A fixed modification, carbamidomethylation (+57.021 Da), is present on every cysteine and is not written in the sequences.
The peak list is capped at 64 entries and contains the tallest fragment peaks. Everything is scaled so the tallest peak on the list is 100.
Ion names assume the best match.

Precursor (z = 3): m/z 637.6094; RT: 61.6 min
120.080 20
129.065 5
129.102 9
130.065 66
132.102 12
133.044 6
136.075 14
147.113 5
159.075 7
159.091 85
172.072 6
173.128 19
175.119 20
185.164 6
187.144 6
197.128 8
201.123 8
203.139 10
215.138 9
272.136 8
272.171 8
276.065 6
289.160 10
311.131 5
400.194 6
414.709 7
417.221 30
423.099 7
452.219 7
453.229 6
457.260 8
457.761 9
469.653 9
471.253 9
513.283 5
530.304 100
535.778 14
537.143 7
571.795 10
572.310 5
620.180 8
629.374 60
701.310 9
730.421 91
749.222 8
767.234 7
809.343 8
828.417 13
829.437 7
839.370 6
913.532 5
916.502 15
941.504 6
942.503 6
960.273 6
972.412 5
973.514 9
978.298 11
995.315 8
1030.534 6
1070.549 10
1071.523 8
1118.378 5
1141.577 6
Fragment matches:
175.119: y1
289.160: y2
417.221: y3
530.304: y4
629.374: y5
730.421: y6
916.502: y7
973.514: y8
1030.534: y9
276.065: b2
423.099: b3
537.143: b4
767.234: b6
995.315: b9
272.136: y2-NH3
400.194: y3-NH3
513.283: y4-NH3
620.180: b5-H2O
749.222: b6-H2O
978.298: b9-NH3
133.044: a1
172.072: int. NG
173.128: int. TV-CO
201.123: int. TV
159.091: Imm-W
Likeliest peptide: CDM[+15.9949]NTENGGWTVIQNR [99%]
Modified residues: oxidation on M3 | Chemical formula: C76H119N25O29S2 | Precursor mass error: +0.9 ppm | Matched intensity: 59% | Backbone bonds with an ion: 13 of 15 | Source protein: Fibrinogen beta chain (FGB, P02675) | Location: 270-285 | Species: Homo sapiens | Measured neutral mass: 1909.806 Da | Peptide ends: one end was not made by the enzyme | Residues whose order the peaks leave open: C1-D2, T5-E6

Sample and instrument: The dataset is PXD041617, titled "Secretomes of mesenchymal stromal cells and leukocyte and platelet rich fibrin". The sample is from Homo sapiens. Digestion protease: trypsin. Mass spectrometer: LTQ Orbitrap Elite. Fragmentation method: HCD.